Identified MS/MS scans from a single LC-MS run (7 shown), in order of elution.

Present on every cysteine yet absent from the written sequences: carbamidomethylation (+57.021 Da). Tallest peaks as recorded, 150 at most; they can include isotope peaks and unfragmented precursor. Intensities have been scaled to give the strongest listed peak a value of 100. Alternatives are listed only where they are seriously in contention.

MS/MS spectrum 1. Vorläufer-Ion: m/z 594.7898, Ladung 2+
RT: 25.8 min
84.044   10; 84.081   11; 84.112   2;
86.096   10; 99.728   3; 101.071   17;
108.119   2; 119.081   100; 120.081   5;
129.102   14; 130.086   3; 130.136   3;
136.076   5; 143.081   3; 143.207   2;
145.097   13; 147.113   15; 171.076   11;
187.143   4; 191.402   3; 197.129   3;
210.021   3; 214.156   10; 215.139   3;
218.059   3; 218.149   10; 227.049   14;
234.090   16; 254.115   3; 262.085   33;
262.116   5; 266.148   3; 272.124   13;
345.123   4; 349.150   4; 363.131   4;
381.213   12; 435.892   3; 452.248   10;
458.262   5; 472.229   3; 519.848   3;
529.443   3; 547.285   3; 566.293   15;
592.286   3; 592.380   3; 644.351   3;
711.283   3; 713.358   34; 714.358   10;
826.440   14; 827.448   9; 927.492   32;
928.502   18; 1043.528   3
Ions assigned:
147.113  y1
218.149  y2
381.213  y3
452.248  y4
566.293  y5
713.358  y6
826.440  y7
927.492  y8
262.085  b2
363.131  b3
129.102  y1-H2O
130.086  y1-NH3
345.123  b3-H2O
234.090  a2
187.143  internal-TL-CO
197.129  internal-TL-H2O
215.139  internal-TL
262.116  internal-FN
349.150  internal-NAY
84.081  immonium K-NH3
86.096  immonium L/I
120.081  immonium F
136.076  immonium Y
714.358  y6 isotope
827.448  y7 isotope
928.502  y8 isotope
Proposed peptide: TCTLFNAYAK, 0.99

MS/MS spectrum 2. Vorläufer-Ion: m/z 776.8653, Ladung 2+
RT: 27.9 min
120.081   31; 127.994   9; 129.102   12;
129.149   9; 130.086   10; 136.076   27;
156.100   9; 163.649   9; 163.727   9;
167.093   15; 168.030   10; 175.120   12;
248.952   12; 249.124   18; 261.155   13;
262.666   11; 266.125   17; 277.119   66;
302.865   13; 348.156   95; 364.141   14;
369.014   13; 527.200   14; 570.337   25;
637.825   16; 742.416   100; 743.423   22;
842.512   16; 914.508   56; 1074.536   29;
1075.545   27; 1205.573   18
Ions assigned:
175.120  y1
742.416  y7
914.508  y9
1074.536  y10
1205.573  y11
277.119  b2
348.156  b3
249.124  a2
120.081  immonium F
743.423  y7 isotope
1075.545  y10 isotope
Proposed peptide: FEAMCATPTLANAR, 0.90

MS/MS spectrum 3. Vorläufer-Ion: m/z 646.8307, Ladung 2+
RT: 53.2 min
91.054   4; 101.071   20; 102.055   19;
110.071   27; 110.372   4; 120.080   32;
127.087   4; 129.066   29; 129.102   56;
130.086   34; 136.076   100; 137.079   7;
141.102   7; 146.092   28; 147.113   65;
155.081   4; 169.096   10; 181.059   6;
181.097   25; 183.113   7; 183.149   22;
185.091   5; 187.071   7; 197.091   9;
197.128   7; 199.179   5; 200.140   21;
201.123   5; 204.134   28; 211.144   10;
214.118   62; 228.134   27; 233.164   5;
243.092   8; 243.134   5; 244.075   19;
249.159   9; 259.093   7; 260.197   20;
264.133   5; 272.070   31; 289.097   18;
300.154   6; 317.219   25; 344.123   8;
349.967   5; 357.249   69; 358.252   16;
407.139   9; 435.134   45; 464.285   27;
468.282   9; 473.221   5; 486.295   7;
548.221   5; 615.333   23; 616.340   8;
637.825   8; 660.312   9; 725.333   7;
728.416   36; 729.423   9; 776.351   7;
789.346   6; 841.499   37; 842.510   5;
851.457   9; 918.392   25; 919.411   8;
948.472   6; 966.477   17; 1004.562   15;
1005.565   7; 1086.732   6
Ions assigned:
147.113  y1
260.197  y2
357.249  y3
486.295  y4
615.333  y5
728.416  y6
841.499  y7
1004.562  y8
289.097  b2
129.102  y1-H2O
130.086  y1-NH3
468.282  y4-H2O
272.070  b2-NH3
435.134  b3-NH3
548.221  b4-NH3
660.312  b5-H2O
918.392  b7-H2O
101.071  a1
637.825  p-H2O++
183.149  internal-PL-CO
211.144  internal-PL
243.134  internal-IE
259.093  internal-EE
102.055  immonium E
136.076  immonium Y
137.079  immonium Y isotope
358.252  y3 isotope
616.340  y5 isotope
729.423  y6 isotope
842.510  y7 isotope
1005.565  y8 isotope
Proposed peptide: QCYLIEEPLK, 0.99

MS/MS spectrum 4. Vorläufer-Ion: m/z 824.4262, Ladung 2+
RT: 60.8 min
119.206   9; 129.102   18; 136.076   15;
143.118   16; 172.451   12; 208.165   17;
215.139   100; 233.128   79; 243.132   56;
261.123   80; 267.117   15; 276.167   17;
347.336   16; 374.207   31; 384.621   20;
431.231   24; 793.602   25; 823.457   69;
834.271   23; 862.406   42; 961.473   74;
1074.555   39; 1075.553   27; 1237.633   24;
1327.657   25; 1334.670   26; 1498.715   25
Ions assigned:
862.406  y7
961.473  y8
1074.555  y9
1237.633  y10
1334.670  y11
243.132  b2
129.102  y1-H2O
215.139  a2
233.128  internal-PY-CO
261.123  internal-PY
374.207  internal-PYL
136.076  immonium Y
1075.553  y9 isotope
Proposed peptide: ELAPYLVDTQSHFK, 0.90

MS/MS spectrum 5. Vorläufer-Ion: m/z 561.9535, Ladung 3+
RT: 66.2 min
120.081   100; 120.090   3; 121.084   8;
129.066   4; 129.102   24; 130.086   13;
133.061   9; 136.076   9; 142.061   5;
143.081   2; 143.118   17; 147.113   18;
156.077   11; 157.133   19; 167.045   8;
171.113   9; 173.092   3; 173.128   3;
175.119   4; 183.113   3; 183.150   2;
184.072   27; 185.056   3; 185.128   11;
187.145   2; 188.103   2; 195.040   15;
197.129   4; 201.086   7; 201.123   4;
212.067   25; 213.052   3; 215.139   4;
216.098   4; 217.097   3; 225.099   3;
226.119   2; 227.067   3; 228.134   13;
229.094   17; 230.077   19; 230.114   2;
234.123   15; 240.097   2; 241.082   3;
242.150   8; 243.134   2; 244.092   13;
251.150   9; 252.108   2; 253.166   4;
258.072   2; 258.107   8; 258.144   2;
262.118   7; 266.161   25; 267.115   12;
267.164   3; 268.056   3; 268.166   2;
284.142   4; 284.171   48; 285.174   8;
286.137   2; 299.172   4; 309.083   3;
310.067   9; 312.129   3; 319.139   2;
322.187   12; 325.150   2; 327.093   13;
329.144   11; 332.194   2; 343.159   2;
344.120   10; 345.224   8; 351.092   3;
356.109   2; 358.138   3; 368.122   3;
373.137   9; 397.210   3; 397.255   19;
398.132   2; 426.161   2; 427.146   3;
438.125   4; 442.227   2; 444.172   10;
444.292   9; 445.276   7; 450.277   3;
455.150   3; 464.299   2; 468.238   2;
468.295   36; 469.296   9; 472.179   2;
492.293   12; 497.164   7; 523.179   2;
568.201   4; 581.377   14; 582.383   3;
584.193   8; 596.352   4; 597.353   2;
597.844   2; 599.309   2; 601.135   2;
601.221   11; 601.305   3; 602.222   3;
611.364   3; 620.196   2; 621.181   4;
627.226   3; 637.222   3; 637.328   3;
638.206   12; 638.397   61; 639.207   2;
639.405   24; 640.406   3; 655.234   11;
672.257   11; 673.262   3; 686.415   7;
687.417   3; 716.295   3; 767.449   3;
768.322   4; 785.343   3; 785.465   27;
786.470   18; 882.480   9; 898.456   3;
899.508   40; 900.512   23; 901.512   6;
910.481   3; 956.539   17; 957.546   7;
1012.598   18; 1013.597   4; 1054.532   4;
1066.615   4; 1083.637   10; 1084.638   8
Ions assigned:
147.113  y1
284.171  y2
397.255  y3
468.295  y4
581.377  y5
638.397  y6
785.465  y7
899.508  y8
1012.598  y9
1083.637  y10
229.094  b2
344.120  b3
472.179  b4
601.221  b5
672.257  b6
785.343  b7
129.102  y1-H2O
130.086  y1-NH3
266.161  y2-H2O
882.480  y8-NH3
212.067  b2-NH3
327.093  b3-NH3
455.150  b4-NH3
584.193  b5-NH3
655.234  b6-NH3
768.322  b7-NH3
143.118  internal-GI-CO
157.133  internal-AI-CO
171.113  internal-GI
173.092  internal-EA-CO
185.128  internal-AI
201.086  internal-EA
216.098  internal-DQ-CO
228.134  internal-IN
230.077  internal-ND
230.114  internal-QE-CO
234.123  internal-NF-CO
240.097  internal-QE-H2O
242.150  internal-GIA
244.092  internal-DQ
251.150  internal-LH
258.107  internal-QE
262.118  internal-NF
299.172  internal-AIN
319.139  internal-NFG
322.187  internal-ALH
329.144  internal-QEA
358.138  internal-NDQ
373.137  internal-DQE
442.227  internal-QEAI
444.172  internal-DQEA
120.081  immonium F
121.084  immonium F isotope
267.164  y2-H2O isotope
285.174  y2 isotope
469.296  y4 isotope
582.383  y5 isotope
602.222  b5 isotope
639.405  y6 isotope
640.406  y6 2nd isotope
673.262  b6 isotope
786.470  y7 isotope
900.512  y8 isotope
901.512  y8 2nd isotope
1013.597  y9 isotope
1084.638  y10 isotope
Proposed peptide: NNDQEAINFGIALHK, 0.99

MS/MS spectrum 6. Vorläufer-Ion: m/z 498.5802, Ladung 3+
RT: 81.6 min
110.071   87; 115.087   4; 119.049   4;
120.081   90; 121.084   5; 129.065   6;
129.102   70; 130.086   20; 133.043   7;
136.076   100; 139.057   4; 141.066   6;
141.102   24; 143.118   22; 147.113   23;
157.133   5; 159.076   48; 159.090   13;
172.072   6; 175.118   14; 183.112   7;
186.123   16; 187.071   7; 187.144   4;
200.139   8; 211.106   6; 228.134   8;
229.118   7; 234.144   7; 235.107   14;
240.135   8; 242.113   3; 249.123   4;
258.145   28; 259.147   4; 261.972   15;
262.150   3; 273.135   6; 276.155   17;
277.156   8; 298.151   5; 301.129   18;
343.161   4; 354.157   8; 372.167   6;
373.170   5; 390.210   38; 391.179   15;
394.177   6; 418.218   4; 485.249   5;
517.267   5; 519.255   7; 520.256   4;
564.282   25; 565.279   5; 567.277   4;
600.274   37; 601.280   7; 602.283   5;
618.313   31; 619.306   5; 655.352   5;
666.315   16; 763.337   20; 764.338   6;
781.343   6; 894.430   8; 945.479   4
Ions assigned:
147.113  y1
276.155  y2
391.179  y3
618.313  y5
301.129  b2
372.167  b3
485.249  b4
600.274  b5
763.337  b6
129.102  y1-H2O
130.086  y1-NH3
258.145  y2-H2O
373.170  y3-H2O
354.157  b3-H2O
273.135  a2
200.139  internal-LN-CO
228.134  internal-LN
229.118  internal-LD
235.107  internal-YA
277.156  internal-YL
343.161  internal-NID
110.071  immonium H
136.076  immonium Y
259.147  y2-H2O isotope
601.280  b5 isotope
602.283  b5 2nd isotope
764.338  b6 isotope
Proposed peptide: HYALDYLNIDEK, 0.99

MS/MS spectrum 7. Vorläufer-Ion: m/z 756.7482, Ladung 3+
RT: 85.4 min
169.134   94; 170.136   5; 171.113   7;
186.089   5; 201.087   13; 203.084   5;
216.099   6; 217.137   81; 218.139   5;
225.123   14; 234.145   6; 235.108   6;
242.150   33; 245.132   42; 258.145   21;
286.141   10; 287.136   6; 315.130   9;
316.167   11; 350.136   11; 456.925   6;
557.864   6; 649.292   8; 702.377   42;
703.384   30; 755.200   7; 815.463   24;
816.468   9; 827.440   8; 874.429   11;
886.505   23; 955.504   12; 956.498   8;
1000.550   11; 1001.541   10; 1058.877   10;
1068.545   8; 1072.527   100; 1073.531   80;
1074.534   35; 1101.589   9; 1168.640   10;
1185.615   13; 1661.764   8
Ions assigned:
702.377  y6
815.463  y7
886.505  y8
1000.550  y9
1101.589  y10
242.150  b2
955.504  b9
258.145  y2-NH3
225.123  b2-NH3
216.099  internal-ASG
287.136  internal-TNA
315.130  internal-GQE
703.384  y6 isotope
816.468  y7 isotope
Proposed peptide: IQNASGRVELVTNALGQEIQK, 0.90

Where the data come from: Experimental condition: organism: Helicobacter pylori. Protein cleavage by trypsin.